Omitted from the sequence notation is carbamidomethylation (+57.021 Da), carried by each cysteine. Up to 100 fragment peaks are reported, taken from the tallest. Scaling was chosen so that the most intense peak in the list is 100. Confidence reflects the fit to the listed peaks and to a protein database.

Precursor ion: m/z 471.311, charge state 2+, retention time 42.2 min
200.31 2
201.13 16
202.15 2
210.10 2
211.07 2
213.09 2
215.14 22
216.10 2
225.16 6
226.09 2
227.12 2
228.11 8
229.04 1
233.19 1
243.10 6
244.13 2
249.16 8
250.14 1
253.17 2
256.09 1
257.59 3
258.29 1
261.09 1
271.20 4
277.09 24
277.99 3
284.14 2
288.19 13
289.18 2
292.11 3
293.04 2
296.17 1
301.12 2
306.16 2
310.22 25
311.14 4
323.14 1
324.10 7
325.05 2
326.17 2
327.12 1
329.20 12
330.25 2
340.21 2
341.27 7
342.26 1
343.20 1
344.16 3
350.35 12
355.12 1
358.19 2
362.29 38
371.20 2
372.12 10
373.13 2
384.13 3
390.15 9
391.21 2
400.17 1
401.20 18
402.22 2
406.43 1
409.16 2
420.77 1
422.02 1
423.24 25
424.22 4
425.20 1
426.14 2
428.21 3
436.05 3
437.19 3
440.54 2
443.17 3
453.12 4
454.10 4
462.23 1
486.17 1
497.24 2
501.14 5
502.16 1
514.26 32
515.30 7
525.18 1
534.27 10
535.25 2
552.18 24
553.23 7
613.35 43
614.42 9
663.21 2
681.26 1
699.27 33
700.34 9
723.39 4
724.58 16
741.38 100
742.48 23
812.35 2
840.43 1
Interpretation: TVQVLLIR
Confidence: confident, 99%
Calculated monoisotopic mass: 940.6070 Da
Bond coverage: 5 of 7
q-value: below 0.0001
Source protein: Molybdopterin molybdenumtransferase (moeA, O31703)
Residues: 405-412
Organism: Bacillus subtilis
Order taken from the database: T1-V2, I7-R8
Annotated peaks:
201.13	b2
257.59	y4^2+
271.20	y2-NH3
288.19	y2
329.20	b3
371.20	y6^2+
401.20	y3
402.22	y3 isotope
428.21	b4
514.26	y4
515.30	y4 isotope
613.35	y5
614.42	y5 isotope
723.39	y6-H2O
741.38	y6
742.48	y6 isotope

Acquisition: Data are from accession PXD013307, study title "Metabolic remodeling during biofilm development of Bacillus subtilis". The sample under study is from Bacillus subtilis subsp. subtilis NCIB 3610 = ATCC 6051 = DSM 10. Experimental condition: strain: NCIB 3610; material: pellicle biofilm cells; time: 28 h. Cleavage enzyme: trypsin. Frag. method: HCD. Fragment masses are of low resolution, good to about 0.5 m/z.